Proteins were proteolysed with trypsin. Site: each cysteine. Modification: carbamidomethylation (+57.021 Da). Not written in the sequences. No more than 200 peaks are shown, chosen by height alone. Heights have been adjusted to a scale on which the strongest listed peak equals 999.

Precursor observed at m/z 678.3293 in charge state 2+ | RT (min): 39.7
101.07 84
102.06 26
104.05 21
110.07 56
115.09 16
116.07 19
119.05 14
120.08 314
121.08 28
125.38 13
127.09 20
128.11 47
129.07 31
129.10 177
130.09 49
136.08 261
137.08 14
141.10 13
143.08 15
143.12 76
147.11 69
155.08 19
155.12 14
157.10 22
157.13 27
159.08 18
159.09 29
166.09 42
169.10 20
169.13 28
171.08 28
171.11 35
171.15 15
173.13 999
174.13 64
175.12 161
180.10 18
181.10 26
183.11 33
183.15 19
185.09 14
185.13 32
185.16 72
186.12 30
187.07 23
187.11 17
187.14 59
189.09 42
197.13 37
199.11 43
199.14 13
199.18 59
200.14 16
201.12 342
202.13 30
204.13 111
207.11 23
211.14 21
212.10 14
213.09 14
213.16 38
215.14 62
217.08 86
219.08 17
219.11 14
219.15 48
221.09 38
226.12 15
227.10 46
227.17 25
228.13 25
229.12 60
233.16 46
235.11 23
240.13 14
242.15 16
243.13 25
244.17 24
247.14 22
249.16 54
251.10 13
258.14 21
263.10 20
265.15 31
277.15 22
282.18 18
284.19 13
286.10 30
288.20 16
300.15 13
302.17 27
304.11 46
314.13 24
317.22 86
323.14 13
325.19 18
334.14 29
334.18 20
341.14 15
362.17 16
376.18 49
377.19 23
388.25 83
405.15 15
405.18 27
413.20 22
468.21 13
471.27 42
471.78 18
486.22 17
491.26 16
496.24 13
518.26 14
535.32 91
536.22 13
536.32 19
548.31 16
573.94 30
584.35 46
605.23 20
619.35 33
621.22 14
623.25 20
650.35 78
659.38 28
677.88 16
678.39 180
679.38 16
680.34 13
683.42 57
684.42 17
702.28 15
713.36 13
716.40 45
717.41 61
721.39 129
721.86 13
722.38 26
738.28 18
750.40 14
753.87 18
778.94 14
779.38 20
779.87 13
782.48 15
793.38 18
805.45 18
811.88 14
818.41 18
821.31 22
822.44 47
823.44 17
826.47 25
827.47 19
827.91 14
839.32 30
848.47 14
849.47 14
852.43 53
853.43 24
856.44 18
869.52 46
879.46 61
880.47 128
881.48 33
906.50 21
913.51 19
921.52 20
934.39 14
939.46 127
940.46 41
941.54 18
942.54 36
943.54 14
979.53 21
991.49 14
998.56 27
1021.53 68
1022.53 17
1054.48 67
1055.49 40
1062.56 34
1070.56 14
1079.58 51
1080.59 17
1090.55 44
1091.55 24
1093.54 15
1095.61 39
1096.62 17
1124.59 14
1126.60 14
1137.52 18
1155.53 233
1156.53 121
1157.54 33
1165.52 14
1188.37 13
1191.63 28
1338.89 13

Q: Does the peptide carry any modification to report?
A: Modifications to report: none.

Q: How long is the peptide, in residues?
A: The peptide has 13 residues.

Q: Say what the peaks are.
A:
* 104.05 = M immonium
* 120.08 = F immonium
* 121.08 = F immonium isotope
* 129.10 = y_1-H2O
* 130.09 = y_1-NH3
* 143.12 = int(LG-CO)
* 147.11 = y_1
* 157.13 = int(AL-CO)
* 159.08 = int(AD-CO)
* 171.11 = int(LG)
* 173.13 = a_2
* 174.13 = a_2 isotope
* 183.11 = b_2-H2O
* 185.13 = int(AL)
* 186.12 = y_2-H2O
* 187.07 = int(AD)
* 187.11 = y_2-NH3
* 189.09 = int(TD-CO)
* 201.12 = b_2
* 202.13 = b_2 isotope
* 204.13 = y_2
* 217.08 = int(TD)
* 219.08 = int(SM)
* 219.11 = int(FA)
* 235.11 = int(DF-CO)
* 242.15 = int(ALG)
* 263.10 = int(DF)
* 286.10 = int(TDS-H2O)
* 302.17 = b_3
* 304.11 = int(TDS)
* 317.22 = y_3
* 334.14 = int(ADF)
* 388.25 = y_4
* 405.15 = int(DSMA)
* 405.18 = int(ADFA)
* 486.22 = b_5-H2O
* 535.32 = y_5
* 536.32 = y_5 isotope
* 650.35 = y_6
* 721.39 = y_7
* 722.38 = y_7 isotope
* 852.43 = y_8
* 853.43 = y_8 isotope
* 939.46 = y_9
* 940.46 = y_9 isotope
* 1054.48 = y_10
* 1055.49 = y_10 isotope
* 1137.52 = y_11-H2O
* 1155.53 = y_11
* 1156.53 = y_11 isotope
* 1157.54 = y_11 2nd isotope

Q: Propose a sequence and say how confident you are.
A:
  TVTDSMADFALGK, very strong

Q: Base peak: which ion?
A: m/z 173.13 is assigned as a_2, that is, the first 2 residues (TV), charge 1+, minus CO.